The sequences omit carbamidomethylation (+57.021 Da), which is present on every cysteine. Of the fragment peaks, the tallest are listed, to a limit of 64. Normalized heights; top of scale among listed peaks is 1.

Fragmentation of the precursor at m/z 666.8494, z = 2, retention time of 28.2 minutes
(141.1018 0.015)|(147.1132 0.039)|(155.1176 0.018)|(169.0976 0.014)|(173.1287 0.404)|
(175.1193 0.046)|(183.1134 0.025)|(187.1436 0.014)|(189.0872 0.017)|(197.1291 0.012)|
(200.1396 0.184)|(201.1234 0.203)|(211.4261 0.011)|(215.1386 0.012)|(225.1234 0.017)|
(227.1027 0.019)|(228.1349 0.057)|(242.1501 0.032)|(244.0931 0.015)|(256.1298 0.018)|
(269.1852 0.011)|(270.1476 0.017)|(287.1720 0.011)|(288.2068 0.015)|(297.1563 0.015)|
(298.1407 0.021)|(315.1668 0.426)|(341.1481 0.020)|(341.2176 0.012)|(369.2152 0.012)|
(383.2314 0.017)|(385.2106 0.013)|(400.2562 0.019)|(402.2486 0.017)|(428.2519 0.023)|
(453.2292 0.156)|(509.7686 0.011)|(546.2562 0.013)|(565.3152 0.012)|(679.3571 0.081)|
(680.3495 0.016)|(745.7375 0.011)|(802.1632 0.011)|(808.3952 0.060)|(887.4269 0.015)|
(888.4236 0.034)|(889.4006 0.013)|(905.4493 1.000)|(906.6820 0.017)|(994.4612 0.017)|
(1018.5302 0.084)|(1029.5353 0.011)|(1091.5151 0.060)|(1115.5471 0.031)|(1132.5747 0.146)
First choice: SINLPENYNLR
Conf.: very high
Runners-up: n/a
Modified residues: none
Monoisotopic mass: 1331.6834 Da
Mass error: +0.7 ppm
Explained intensity: 87%
Measured neutral mass: 1331.684 Da
Residues whose order the peaks leave open: S1-I2
Peaks accounted for:
* 173.1287 = a(2)
* 175.1193 = y(1)
* 183.1134 = b(2)-H2O
* 200.1396 = IN-CO internal
* 201.1234 = b(2)
* 227.1027 = PE internal
* 228.1349 = IN internal
* 244.0931 = EN internal
* 287.1720 = a(3)
* 288.2068 = y(2)
* 297.1563 = b(3)-H2O
* 298.1407 = b(3)-NH3
* 315.1668 = b(3)
* 341.1481 = PEN internal
* 341.2176 = INL internal
* 400.2562 = a(4)
* 402.2486 = y(3)
* 428.2519 = b(4)
* 453.2292 = y(7)++
* 509.7686 = y(8)++
* 565.3152 = y(4)
* 679.3571 = y(5)
* 808.3952 = y(6)
* 888.4236 = y(7)-NH3
* 905.4493 = y(7)
* 1018.5302 = y(8)
* 1115.5471 = y(9)-NH3
* 1132.5747 = y(9)

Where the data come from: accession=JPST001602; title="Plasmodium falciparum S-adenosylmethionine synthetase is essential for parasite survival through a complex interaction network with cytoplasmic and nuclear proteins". Sample details: organism: Plasmodium falciparum; strain: NF54; extract: streptavidin pull-down of biotinylated proteins; method: nanoLC-MS/MS Orbitrap Exploris 480 DDA positive mode. Proteolysis was carried out with trypsin. The spectra were recorded with HCD fragmentation.